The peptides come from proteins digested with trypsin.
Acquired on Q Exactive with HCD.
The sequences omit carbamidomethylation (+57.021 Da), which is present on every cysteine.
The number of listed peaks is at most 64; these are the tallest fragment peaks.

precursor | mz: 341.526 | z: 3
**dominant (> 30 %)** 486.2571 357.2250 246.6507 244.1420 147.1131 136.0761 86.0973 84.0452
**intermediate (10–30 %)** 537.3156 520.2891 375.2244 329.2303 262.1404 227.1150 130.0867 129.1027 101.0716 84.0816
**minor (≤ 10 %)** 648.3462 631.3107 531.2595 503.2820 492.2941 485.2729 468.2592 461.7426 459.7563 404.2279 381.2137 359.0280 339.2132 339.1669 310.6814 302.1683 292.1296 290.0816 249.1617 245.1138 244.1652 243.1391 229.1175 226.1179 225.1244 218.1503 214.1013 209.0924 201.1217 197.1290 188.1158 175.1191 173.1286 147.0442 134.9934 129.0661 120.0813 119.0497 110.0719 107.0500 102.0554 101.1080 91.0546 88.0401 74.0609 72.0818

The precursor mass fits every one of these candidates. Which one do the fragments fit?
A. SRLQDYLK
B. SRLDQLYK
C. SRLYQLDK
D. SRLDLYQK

C
The matched b and y ions number 4 for A, 4 for B, 10 for C and 4 for D.

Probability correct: 0.99
Ion assignments: y1 147.1131; y1^2+ 74.0609; y2 262.1404; y3 375.2244; y3^2+ 188.1158; y4 503.2820; b2 244.1420; b3 357.2250; b4 520.2891; b5 648.3462; y1-18 129.1027; y1-17 130.0867; y2-17 245.1138; y4-18 485.2729; y4-17 486.2571; y4-18^2+ 243.1391; y7-17^2+ 459.7563; b2-17 227.1150; b3-18 339.2132; a3 329.2303; a4 492.2941; internal LD-28 201.1217; internal LD 229.1175; internal YQ 292.1296; Imm-Q-17 84.0452; Imm-K-17 84.0816; Imm-L/I 86.0973; Imm-D 88.0401; Imm-Q 101.0716; Imm-K 101.1080; Imm-Y 136.0761